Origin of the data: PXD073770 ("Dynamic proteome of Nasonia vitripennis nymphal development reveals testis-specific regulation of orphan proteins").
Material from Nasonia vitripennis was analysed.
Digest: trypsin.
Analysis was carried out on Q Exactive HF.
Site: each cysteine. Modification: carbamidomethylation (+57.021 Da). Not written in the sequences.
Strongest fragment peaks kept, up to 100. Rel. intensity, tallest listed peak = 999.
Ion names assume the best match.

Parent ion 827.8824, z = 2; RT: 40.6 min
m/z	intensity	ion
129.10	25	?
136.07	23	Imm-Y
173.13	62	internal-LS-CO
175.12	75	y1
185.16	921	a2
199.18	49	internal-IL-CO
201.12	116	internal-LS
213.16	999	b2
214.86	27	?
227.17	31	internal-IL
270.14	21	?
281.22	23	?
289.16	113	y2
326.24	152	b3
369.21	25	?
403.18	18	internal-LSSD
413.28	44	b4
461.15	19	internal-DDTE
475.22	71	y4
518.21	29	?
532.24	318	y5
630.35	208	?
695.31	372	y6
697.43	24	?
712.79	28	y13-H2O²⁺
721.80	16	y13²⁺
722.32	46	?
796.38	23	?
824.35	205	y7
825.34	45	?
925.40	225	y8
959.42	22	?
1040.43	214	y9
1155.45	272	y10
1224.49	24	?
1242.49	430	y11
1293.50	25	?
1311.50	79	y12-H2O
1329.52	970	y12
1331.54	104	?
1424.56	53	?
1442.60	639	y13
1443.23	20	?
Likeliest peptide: VILSSDDTEYGGENR
Chance of being right: 99%
Monoisotopic mass: 1653.7482 Da | Precursor error: +1.2 ppm | Bond coverage: 12 of 14 | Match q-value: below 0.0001 | From protein: 1,4-alpha-glucan branching enzyme (100118463, A0A7M7H6I2) | Organism: Nasonia vitripennis | Observed mass: 1653.750 Da | Stretches of unproven order: V1-I2, G12-E13